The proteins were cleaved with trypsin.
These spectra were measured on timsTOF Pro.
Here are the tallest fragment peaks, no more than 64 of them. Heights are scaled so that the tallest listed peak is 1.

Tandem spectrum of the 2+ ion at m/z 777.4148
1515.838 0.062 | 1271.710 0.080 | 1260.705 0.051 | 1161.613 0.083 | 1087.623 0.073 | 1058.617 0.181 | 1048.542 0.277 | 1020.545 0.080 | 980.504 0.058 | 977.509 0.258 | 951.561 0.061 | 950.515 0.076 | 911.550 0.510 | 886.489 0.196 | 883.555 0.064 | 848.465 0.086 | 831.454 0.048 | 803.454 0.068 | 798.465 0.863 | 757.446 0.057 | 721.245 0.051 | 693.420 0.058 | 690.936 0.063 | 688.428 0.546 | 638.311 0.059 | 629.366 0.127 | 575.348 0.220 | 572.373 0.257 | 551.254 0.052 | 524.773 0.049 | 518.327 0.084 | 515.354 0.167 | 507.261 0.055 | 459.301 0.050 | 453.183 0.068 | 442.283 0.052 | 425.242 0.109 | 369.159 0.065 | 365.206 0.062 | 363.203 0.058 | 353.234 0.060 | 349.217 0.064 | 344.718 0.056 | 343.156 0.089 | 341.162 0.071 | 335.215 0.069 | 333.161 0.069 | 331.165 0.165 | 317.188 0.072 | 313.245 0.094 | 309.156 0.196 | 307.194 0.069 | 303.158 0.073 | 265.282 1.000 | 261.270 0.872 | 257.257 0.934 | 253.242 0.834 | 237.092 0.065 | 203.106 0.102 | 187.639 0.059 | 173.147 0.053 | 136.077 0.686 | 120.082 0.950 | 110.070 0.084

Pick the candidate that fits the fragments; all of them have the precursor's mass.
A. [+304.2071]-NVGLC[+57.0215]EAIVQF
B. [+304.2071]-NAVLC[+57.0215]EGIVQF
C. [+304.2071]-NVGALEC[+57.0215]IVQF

Chosen: A ([+304.2071]-NVGLC[+57.0215]EAIVQF). Count of matched b and y ions: 8 for A, 3 for B and 5 for C.

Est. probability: 0.99
Labelled peaks: 120.082 = imm F | 518.327 = b2 | 575.348 = b3 | 688.428 = b4 | 848.465 = b5 | 977.509 = b6 | 1020.545 = a7 | 1048.542 = b7 | 1161.613 = b8 | 1260.705 = b9